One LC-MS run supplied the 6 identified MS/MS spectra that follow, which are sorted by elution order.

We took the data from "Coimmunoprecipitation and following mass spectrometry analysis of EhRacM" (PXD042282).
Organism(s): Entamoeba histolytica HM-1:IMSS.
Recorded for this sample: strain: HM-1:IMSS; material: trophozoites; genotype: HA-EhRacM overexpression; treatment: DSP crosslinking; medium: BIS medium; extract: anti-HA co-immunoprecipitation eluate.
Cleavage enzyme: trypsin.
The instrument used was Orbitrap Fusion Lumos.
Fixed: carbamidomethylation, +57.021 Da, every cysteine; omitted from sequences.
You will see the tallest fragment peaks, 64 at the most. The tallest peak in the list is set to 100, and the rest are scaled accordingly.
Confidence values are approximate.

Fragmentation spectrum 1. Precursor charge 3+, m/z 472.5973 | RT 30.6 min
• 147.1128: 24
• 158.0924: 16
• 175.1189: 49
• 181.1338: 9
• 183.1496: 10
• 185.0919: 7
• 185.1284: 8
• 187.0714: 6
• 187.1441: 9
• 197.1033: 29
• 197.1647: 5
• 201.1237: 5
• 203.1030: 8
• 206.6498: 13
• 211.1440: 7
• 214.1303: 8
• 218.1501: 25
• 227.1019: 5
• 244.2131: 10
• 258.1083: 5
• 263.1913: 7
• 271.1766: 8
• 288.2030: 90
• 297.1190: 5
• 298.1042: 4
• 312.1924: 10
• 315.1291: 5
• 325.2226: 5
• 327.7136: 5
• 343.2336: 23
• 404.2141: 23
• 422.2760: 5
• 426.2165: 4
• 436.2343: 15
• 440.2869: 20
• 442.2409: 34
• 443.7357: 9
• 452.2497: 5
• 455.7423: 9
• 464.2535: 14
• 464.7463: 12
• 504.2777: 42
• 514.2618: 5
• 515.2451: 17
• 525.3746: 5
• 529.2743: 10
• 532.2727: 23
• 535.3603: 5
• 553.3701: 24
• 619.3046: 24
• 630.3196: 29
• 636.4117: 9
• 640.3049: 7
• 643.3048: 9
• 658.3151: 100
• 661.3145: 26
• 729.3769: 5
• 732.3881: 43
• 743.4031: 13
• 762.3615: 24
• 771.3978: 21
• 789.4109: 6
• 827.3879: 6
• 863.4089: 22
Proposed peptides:
1. KITPITTEQGEAK, 99%
PTMs: none
Cleavages seen: 9 of 12
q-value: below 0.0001
Stretches of unproven order: K1-T3, G10-E11
Peak labels:
• 147.1128: 24 y1
• 158.0924: 16 ?
• 175.1189: 49 ?
• 181.1338: 9 ?
• 183.1496: 10 ?
• 185.0919: 7 ?
• 185.1284: 8 ?
• 187.0714: 6 ?
• 187.1441: 9 ?
• 197.1033: 29 ?
• 197.1647: 5 ?
• 201.1237: 5 y2-NH3
• 203.1030: 8 ?
• 206.6498: 13 ?
• 211.1440: 7 ?
• 214.1303: 8 ?
• 218.1501: 25 y2
• 227.1019: 5 ?
• 244.2131: 10 ?
• 258.1083: 5 GEA internal
• 263.1913: 7 ?
• 271.1766: 8 ?
• 288.2030: 90 ?
• 297.1190: 5 EQG-H2O internal
• 298.1042: 4 ?
• 312.1924: 10 ITP internal
• 315.1291: 5 EQG internal
• 325.2226: 5 b3-H2O
• 327.7136: 5 b6++
• 343.2336: 23 b3
• 404.2141: 23 y4
• 422.2760: 5 b4-H2O
• 426.2165: 4 ?
• 436.2343: 15 ?
• 440.2869: 20 b4
• 442.2409: 34 ?
• 443.7357: 9 ?
• 452.2497: 5 ?
• 455.7423: 9 ?
• 464.2535: 14 ?
• 464.7463: 12 ?
• 504.2777: 42 ?
• 514.2618: 5 y5-H2O
• 515.2451: 17 y5-NH3
• 525.3746: 5 a5
• 529.2743: 10 ?
• 532.2727: 23 y5
• 535.3603: 5 b5-H2O
• 553.3701: 24 b5
• 619.3046: 24 ?
• 630.3196: 29 ?
• 636.4117: 9 b6-H2O
• 640.3049: 7 ?
• 643.3048: 9 y6-H2O
• 658.3151: 100 ?
• 661.3145: 26 y6
• 729.3769: 5 ?
• 732.3881: 43 ?
• 743.4031: 13 ?
• 762.3615: 24 y7
• 771.3978: 21 ?
• 789.4109: 6 ?
• 827.3879: 6 ?
• 863.4089: 22 y8

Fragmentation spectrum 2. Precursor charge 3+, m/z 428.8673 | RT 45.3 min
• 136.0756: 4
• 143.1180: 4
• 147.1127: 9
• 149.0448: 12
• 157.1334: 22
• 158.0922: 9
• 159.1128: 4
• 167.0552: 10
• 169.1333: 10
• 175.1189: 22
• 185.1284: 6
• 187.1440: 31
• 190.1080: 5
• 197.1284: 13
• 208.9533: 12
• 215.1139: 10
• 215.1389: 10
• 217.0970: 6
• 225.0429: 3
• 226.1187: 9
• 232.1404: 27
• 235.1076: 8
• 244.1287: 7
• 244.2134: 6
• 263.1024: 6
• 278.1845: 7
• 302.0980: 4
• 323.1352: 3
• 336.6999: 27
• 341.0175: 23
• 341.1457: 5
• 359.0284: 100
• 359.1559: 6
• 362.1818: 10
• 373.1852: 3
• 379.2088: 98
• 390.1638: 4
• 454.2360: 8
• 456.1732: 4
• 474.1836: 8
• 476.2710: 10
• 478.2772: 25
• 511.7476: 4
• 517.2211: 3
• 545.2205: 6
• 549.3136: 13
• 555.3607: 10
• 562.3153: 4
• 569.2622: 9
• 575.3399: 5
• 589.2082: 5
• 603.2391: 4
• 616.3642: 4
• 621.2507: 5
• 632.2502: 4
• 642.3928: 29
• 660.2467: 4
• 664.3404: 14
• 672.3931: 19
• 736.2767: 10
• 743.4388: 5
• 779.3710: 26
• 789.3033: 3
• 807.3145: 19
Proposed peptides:
1. FDDKDDAVFGR, 99%
PTMs: none
Cleavages seen: 10 of 10
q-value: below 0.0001
Organism: Entamoeba histolytica
Stretches of unproven order: none
Peak labels:
• 136.0756: 4 ?
• 143.1180: 4 ?
• 147.1127: 9 ?
• 149.0448: 12 ?
• 157.1334: 22 ?
• 158.0922: 9 y1-NH3
• 159.1128: 4 ?
• 167.0552: 10 ?
• 169.1333: 10 ?
• 175.1189: 22 y1
• 185.1284: 6 ?
• 187.1440: 31 ?
• 190.1080: 5 y3++
• 197.1284: 13 ?
• 208.9533: 12 ?
• 215.1139: 10 y2-NH3
• 215.1389: 10 ?
• 217.0970: 6 ?
• 225.0429: 3 ?
• 226.1187: 9 ?
• 232.1404: 27 y2
• 235.1076: 8 a2
• 244.1287: 7 DK internal
• 244.2134: 6 ?
• 263.1024: 6 b2
• 278.1845: 7 ?
• 302.0980: 4 DDA internal
• 323.1352: 3 ?
• 336.6999: 27 ?
• 341.0175: 23 ?
• 341.1457: 5 ?
• 359.0284: 100 ?
• 359.1559: 6 DDK internal
• 362.1818: 10 y3-NH3
• 373.1852: 3 ?
• 379.2088: 98 y3
• 390.1638: 4 ?
• 454.2360: 8 y8++
• 456.1732: 4 ?
• 474.1836: 8 DDKD internal
• 476.2710: 10 ?
• 478.2772: 25 y4
• 511.7476: 4 y9++
• 517.2211: 3 ?
• 545.2205: 6 ?
• 549.3136: 13 y5
• 555.3607: 10 ?
• 562.3153: 4 ?
• 569.2622: 9 y10++
• 575.3399: 5 ?
• 589.2082: 5 ?
• 603.2391: 4 b5-H2O
• 616.3642: 4 ?
• 621.2507: 5 b5
• 632.2502: 4 ?
• 642.3928: 29 ?
• 660.2467: 4 ?
• 664.3404: 14 y6
• 672.3931: 19 ?
• 736.2767: 10 b6
• 743.4388: 5 ?
• 779.3710: 26 y7
• 789.3033: 3 b7-H2O
• 807.3145: 19 b7

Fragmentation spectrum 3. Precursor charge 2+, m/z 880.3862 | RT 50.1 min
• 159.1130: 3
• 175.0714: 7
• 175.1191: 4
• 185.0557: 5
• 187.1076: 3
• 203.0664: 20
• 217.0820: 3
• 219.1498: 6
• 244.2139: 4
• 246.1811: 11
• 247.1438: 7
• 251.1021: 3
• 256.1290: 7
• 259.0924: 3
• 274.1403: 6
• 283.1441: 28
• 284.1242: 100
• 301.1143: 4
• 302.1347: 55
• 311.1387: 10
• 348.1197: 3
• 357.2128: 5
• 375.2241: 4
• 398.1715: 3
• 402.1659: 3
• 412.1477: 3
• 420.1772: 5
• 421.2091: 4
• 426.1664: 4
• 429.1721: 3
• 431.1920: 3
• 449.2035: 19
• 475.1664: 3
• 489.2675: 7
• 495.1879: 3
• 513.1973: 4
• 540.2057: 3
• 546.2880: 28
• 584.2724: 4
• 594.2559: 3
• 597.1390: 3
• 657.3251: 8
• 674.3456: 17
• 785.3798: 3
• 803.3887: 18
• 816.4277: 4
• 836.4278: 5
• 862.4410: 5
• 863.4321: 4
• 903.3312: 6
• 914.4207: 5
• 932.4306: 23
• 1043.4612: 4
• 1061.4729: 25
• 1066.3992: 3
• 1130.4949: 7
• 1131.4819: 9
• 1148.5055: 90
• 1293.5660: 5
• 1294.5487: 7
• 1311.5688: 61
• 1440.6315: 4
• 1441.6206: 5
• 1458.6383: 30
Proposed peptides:
1. DSVFYSEEEQGNEVK, 99%
PTMs: none
Cleavages seen: 12 of 14
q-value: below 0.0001
Organism: Entamoeba histolytica
Stretches of unproven order: D1-S2, V14-K15
Peak labels:
• 159.1130: 3 SV-CO internal
• 175.0714: 7 a2
• 175.1191: 4 ?
• 185.0557: 5 b2-H2O
• 187.1076: 3 SV internal
• 203.0664: 20 b2
• 217.0820: 3 SE internal
• 219.1498: 6 VF-CO internal
• 244.2139: 4 ?
• 246.1811: 11 y2
• 247.1438: 7 VF internal
• 251.1021: 3 YS internal
• 256.1290: 7 ?
• 259.0924: 3 EE internal
• 274.1403: 6 a3
• 283.1441: 28 FY-CO internal
• 284.1242: 100 b3-H2O
• 301.1143: 4 GNE internal
• 302.1347: 55 b3
• 311.1387: 10 FY internal
• 348.1197: 3 ?
• 357.2128: 5 y3-H2O
• 375.2241: 4 y3
• 398.1715: 3 FYS internal
• 402.1659: 3 ?
• 412.1477: 3 ?
• 420.1772: 5 ?
• 421.2091: 4 a4
• 426.1664: 4 ?
• 429.1721: 3 EQGN internal
• 431.1920: 3 b4-H2O
• 449.2035: 19 b4
• 475.1664: 3 SEEE internal
• 489.2675: 7 y4
• 495.1879: 3 ?
• 513.1973: 4 ?
• 540.2057: 3 ?
• 546.2880: 28 y5
• 584.2724: 4 ?
• 594.2559: 3 b5-H2O
• 597.1390: 3 ?
• 657.3251: 8 y6-NH3
• 674.3456: 17 y6
• 785.3798: 3 y7-H2O
• 803.3887: 18 y7
• 816.4277: 4 ?
• 836.4278: 5 ?
• 862.4410: 5 ?
• 863.4321: 4 ?
• 903.3312: 6 ?
• 914.4207: 5 y8-H2O
• 932.4306: 23 y8
• 1043.4612: 4 y9-H2O
• 1061.4729: 25 y9
• 1066.3992: 3 ?
• 1130.4949: 7 y10-H2O
• 1131.4819: 9 y10-NH3
• 1148.5055: 90 y10
• 1293.5660: 5 y11-H2O
• 1294.5487: 7 y11-NH3
• 1311.5688: 61 y11
• 1440.6315: 4 y12-H2O
• 1441.6206: 5 y12-NH3
• 1458.6383: 30 y12

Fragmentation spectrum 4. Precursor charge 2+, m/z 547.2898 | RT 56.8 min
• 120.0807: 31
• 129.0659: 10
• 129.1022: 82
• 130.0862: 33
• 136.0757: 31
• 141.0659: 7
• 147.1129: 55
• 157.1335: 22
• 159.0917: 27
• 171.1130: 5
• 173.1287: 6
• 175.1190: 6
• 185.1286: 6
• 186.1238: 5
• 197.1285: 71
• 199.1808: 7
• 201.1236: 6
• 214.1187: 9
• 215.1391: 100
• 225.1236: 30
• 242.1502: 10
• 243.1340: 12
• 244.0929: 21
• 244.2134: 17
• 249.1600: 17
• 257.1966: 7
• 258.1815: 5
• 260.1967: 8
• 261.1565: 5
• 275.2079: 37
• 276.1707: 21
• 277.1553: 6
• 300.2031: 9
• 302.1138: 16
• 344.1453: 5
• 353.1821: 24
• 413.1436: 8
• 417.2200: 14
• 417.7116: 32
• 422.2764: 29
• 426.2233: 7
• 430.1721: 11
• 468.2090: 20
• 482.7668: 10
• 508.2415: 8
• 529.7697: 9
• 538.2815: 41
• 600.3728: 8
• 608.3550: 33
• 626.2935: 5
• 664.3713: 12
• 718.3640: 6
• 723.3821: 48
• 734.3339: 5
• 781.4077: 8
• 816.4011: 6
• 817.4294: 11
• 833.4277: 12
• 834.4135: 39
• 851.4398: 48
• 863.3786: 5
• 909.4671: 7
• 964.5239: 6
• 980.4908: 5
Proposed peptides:
1. ELQDWFKK, 99%
PTMs: none
Cleavages seen: 7 of 7
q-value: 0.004
Stretches of unproven order: none
Peak labels:
• 120.0807: 31 immonium F
• 129.0659: 10 ?
• 129.1022: 82 y1-H2O
• 130.0862: 33 y1-NH3
• 136.0757: 31 ?
• 141.0659: 7 ?
• 147.1129: 55 y1
• 157.1335: 22 ?
• 159.0917: 27 immonium W
• 171.1130: 5 ?
• 173.1287: 6 ?
• 175.1190: 6 ?
• 185.1286: 6 ?
• 186.1238: 5 ?
• 197.1285: 71 ?
• 199.1808: 7 ?
• 201.1236: 6 ?
• 214.1187: 9 ?
• 215.1391: 100 a2
• 225.1236: 30 b2-H2O
• 242.1502: 10 LQ internal
• 243.1340: 12 b2
• 244.0929: 21 QD internal
• 244.2134: 17 ?
• 249.1600: 17 ?
• 257.1966: 7 y2-H2O
• 258.1815: 5 y2-NH3
• 260.1967: 8 ?
• 261.1565: 5 ?
• 275.2079: 37 y2
• 276.1707: 21 FK internal
• 277.1553: 6 ?
• 300.2031: 9 ?
• 302.1138: 16 DW internal
• 344.1453: 5 ?
• 353.1821: 24 b3-H2O
• 413.1436: 8 ?
• 417.2200: 14 y6-H2O++
• 417.7116: 32 y6-NH3++
• 422.2764: 29 y3
• 426.2233: 7 y6++
• 430.1721: 11 QDW internal
• 468.2090: 20 b4-H2O
• 482.7668: 10 y7++
• 508.2415: 8 ?
• 529.7697: 9 ?
• 538.2815: 41 precursor-H2O++
• 600.3728: 8 ?
• 608.3550: 33 y4
• 626.2935: 5 ?
• 664.3713: 12 ?
• 718.3640: 6 ?
• 723.3821: 48 y5
• 734.3339: 5 ?
• 781.4077: 8 ?
• 816.4011: 6 ?
• 817.4294: 11 ?
• 833.4277: 12 y6-H2O
• 834.4135: 39 y6-NH3
• 851.4398: 48 y6
• 863.3786: 5 ?
• 909.4671: 7 ?
• 964.5239: 6 y7
• 980.4908: 5 ?
Probable second peptide in the scan: KEYSPEEISAM[Oxidation]VIK/3 at m/z 547.28, with y2 260.1967, b4 508.2415, y6 664.3713, b6 734.3339, b7 863.3786

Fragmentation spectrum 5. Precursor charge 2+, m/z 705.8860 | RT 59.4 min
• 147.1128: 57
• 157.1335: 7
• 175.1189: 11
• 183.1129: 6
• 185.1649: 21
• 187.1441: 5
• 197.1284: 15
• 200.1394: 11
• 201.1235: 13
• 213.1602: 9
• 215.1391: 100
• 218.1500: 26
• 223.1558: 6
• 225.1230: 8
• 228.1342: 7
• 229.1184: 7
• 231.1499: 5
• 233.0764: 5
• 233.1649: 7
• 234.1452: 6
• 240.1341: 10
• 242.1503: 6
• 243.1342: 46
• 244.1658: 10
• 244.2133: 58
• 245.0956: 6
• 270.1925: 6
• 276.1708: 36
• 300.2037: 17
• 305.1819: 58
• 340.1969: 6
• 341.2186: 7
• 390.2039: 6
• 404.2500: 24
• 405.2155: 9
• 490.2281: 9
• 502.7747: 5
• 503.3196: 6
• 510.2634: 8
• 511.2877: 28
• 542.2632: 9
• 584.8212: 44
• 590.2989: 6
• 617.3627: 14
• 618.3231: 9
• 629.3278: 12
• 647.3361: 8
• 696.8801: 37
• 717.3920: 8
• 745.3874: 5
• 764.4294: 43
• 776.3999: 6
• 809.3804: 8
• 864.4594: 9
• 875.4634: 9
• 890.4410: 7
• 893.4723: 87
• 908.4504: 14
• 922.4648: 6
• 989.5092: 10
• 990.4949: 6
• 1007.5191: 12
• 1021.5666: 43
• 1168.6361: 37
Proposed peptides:
1. EIFKEFNVVSAK, 99%
PTMs: none
Cleavages seen: 10 of 11
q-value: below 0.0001
Organism: Entamoeba histolytica
Stretches of unproven order: E1-I2
Peak labels:
• 147.1128: 57 y1
• 157.1335: 7 ?
• 175.1189: 11 ?
• 183.1129: 6 ?
• 185.1649: 21 ?
• 187.1441: 5 ?
• 197.1284: 15 ?
• 200.1394: 11 y2-H2O
• 201.1235: 13 y2-NH3
• 213.1602: 9 ?
• 215.1391: 100 a2
• 218.1500: 26 y2
• 223.1558: 6 ?
• 225.1230: 8 b2-H2O
• 228.1342: 7 ?
• 229.1184: 7 ?
• 231.1499: 5 ?
• 233.0764: 5 ?
• 233.1649: 7 ?
• 234.1452: 6 ?
• 240.1341: 10 ?
• 242.1503: 6 ?
• 243.1342: 46 b2
• 244.1658: 10 ?
• 244.2133: 58 ?
• 245.0956: 6 ?
• 270.1925: 6 ?
• 276.1708: 36 FK internal
• 300.2037: 17 ?
• 305.1819: 58 y3
• 340.1969: 6 ?
• 341.2186: 7 ?
• 390.2039: 6 b3
• 404.2500: 24 y4
• 405.2155: 9 FKE internal
• 490.2281: 9 EFNV internal
• 502.7747: 5 y9-NH3++
• 503.3196: 6 y5
• 510.2634: 8 ?
• 511.2877: 28 y9++
• 542.2632: 9 ?
• 584.8212: 44 y10++
• 590.2989: 6 ?
• 617.3627: 14 y6
• 618.3231: 9 ?
• 629.3278: 12 b5-H2O
• 647.3361: 8 b5
• 696.8801: 37 precursor-H2O++
• 717.3920: 8 ?
• 745.3874: 5 ?
• 764.4294: 43 y7
• 776.3999: 6 b6-H2O
• 809.3804: 8 ?
• 864.4594: 9 ?
• 875.4634: 9 y8-H2O
• 890.4410: 7 b7-H2O
• 893.4723: 87 y8
• 908.4504: 14 b7
• 922.4648: 6 ?
• 989.5092: 10 b8-H2O
• 990.4949: 6 b8-NH3
• 1007.5191: 12 b8
• 1021.5666: 43 y9
• 1168.6361: 37 y10

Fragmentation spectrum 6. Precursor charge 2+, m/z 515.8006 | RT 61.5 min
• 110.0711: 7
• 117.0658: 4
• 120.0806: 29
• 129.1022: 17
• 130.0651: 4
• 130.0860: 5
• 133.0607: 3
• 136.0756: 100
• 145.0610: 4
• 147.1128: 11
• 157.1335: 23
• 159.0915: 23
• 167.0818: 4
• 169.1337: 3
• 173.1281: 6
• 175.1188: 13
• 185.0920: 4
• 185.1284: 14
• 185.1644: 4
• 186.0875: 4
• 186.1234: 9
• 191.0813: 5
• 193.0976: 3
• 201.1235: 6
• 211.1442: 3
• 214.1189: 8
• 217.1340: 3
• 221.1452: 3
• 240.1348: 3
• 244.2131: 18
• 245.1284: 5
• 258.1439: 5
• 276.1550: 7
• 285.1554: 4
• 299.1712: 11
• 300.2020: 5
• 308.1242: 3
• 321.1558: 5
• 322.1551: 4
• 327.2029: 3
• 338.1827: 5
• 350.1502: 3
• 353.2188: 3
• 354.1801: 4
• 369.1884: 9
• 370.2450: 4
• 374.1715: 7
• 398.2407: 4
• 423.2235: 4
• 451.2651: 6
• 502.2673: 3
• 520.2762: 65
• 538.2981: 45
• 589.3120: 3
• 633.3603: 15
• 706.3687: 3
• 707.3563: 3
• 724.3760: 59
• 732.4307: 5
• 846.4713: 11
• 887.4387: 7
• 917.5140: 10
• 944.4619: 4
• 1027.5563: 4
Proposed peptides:
1. LANVIPFEK, 99%
PTMs: none
Cleavages seen: 8 of 8
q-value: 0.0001
Organism: Entamoeba histolytica
Stretches of unproven order: none
Peak labels:
• 110.0711: 7 ?
• 117.0658: 4 ?
• 120.0806: 29 immonium F
• 129.1022: 17 y1-H2O
• 130.0651: 4 ?
• 130.0860: 5 y1-NH3
• 133.0607: 3 ?
• 136.0756: 100 ?
• 145.0610: 4 ?
• 147.1128: 11 y1
• 157.1335: 23 a2
• 159.0915: 23 ?
• 167.0818: 4 ?
• 169.1337: 3 ?
• 173.1281: 6 ?
• 175.1188: 13 ?
• 185.0920: 4 ?
• 185.1284: 14 b2
• 185.1644: 4 ?
• 186.0875: 4 ?
• 186.1234: 9 ?
• 191.0813: 5 ?
• 193.0976: 3 ?
• 201.1235: 6 ?
• 211.1442: 3 ?
• 214.1189: 8 ?
• 217.1340: 3 ?
• 221.1452: 3 ?
• 240.1348: 3 ?
• 244.2131: 18 ?
• 245.1284: 5 ?
• 258.1439: 5 y2-H2O
• 276.1550: 7 y2
• 285.1554: 4 ANV internal
• 299.1712: 11 b3
• 300.2020: 5 ?
• 308.1242: 3 ?
• 321.1558: 5 ?
• 322.1551: 4 ?
• 327.2029: 3 NVI internal
• 338.1827: 5 ?
• 350.1502: 3 ?
• 353.2188: 3 ?
• 354.1801: 4 ?
• 369.1884: 9 ?
• 370.2450: 4 a4
• 374.1715: 7 PFE internal
• 398.2407: 4 b4
• 423.2235: 4 y3
• 451.2651: 6 ?
• 502.2673: 3 y4-H2O
• 520.2762: 65 y4
• 538.2981: 45 ?
• 589.3120: 3 ?
• 633.3603: 15 y5
• 706.3687: 3 ?
• 707.3563: 3 ?
• 724.3760: 59 ?
• 732.4307: 5 y6
• 846.4713: 11 y7
• 887.4387: 7 ?
• 917.5140: 10 y8
• 944.4619: 4 ?
• 1027.5563: 4 ?